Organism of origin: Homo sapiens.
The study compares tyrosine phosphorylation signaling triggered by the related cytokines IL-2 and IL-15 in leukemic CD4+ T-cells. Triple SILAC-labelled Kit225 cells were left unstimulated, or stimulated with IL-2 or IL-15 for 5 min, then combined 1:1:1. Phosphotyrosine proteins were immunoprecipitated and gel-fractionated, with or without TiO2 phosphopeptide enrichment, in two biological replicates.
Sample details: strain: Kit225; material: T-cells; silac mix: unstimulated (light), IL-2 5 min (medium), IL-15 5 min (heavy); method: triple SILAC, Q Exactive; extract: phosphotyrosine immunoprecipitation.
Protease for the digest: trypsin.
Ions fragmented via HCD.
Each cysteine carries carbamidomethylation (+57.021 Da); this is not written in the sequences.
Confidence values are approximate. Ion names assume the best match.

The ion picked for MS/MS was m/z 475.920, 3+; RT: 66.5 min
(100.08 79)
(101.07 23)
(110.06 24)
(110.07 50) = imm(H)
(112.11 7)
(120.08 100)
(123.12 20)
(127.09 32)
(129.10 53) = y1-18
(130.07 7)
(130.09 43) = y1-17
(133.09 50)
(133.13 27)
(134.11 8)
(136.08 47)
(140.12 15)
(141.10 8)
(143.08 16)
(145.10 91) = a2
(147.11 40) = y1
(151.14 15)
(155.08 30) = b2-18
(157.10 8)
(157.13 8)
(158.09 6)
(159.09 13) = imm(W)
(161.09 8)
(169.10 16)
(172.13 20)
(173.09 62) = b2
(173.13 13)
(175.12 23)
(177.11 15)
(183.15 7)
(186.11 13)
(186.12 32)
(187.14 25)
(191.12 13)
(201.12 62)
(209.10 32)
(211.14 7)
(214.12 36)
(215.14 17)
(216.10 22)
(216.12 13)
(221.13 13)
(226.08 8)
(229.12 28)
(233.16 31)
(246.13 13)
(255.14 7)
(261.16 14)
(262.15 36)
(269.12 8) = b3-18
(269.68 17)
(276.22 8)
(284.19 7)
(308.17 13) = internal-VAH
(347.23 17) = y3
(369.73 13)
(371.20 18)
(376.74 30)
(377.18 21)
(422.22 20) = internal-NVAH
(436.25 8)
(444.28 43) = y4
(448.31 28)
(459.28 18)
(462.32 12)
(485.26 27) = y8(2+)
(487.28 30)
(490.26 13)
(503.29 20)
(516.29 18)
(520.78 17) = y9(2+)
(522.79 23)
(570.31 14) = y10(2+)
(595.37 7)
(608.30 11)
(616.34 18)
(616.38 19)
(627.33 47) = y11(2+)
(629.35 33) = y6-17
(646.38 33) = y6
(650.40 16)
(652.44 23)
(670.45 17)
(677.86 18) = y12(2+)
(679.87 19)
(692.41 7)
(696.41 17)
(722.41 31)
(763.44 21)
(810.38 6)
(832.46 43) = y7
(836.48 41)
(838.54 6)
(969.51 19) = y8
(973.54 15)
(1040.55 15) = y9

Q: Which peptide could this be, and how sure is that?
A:
1. ATNVAHWTTPSLK (confidence 0.99)

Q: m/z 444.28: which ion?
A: m/z 444.28: y4, the last 4 residues (PSLK), charge 1+.

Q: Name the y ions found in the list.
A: y1, y3, y4, y6, y7, y8, y9, y10, y11 and y12.

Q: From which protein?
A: Interleukin-15 receptor subunit alpha (IL15RA, Q13261), residues 80 to 92.